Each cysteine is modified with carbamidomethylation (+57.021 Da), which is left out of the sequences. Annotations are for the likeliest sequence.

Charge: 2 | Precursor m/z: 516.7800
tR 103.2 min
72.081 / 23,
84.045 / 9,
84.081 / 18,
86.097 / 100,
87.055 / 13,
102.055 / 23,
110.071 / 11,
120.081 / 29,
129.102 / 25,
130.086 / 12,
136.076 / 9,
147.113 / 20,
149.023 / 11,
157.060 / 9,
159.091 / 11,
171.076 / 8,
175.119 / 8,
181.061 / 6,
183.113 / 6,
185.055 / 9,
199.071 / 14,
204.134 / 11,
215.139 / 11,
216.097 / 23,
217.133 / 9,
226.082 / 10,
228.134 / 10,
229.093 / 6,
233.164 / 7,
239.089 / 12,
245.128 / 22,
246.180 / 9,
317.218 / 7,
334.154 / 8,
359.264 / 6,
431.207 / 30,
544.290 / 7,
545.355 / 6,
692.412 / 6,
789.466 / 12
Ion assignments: 147.113 (y1) | 246.180 (y2) | 359.264 (y3) | 692.412 (y5) | 789.466 (y6) | 129.102 (y1-H2O) | 130.086 (y1-NH3) | 226.082 (b2-H2O) | 87.055 (a1) | 216.097 (a2) | 217.133 (int PF-CO) | 245.128 (int PF) | 334.154 (int FW) | 431.207 (int PFW) | 544.290 (int PFWI) | 72.081 (imm(V)) | 84.045 (imm(E-H2O)) | 84.081 (imm(K-NH3)) | 86.097 (imm(L/I)) | 102.055 (imm(E)) | 120.081 (imm(F)) | 159.091 (imm(W))
Peptide matches:
1. NEPFWIVK | 0.99
Modifications: none
Monoisotopic mass: 1031.5440 Da
Precursor error: +1.4 ppm
Share of listed intensity explained: 73%
Order not shown by the fragments: N1-E2, F4-W5

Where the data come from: Organism: Schistosoma mansoni. Sample conditions: material: male head; time: adult, 45 days after mouse infection; sex: male. Protein cleavage by trypsin.